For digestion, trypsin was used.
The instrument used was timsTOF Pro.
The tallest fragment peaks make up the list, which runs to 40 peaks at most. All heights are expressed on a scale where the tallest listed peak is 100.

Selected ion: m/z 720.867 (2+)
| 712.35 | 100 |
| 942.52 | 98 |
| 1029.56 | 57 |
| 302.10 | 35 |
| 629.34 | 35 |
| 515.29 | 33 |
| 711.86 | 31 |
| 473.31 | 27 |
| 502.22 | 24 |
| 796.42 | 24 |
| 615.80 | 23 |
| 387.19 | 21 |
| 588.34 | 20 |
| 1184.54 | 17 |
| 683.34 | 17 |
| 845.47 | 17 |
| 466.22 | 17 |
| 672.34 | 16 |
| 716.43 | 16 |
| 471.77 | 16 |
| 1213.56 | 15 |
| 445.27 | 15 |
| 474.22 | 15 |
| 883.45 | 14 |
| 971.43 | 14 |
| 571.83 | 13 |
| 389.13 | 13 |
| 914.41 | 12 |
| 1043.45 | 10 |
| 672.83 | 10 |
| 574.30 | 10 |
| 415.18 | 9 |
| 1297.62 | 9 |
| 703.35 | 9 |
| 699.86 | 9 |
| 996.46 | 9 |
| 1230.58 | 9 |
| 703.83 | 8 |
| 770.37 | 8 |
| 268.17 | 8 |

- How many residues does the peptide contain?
  Residue count: 12.

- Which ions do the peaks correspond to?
  b3 at 268.17; y3 at 445.27; y7^2+ at 466.22; y4 at 574.30; y10^2+ at 615.80; y11^2+ at 672.34; y5 at 703.35; precursor-18^2+ at 711.86; precursor-17^2+ at 712.35; y7-17 at 914.41; b9 at 996.46; y8-17 at 1043.45; y10-17 at 1213.56; y10 at 1230.58

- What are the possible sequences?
  PIGLENNEENRR 99%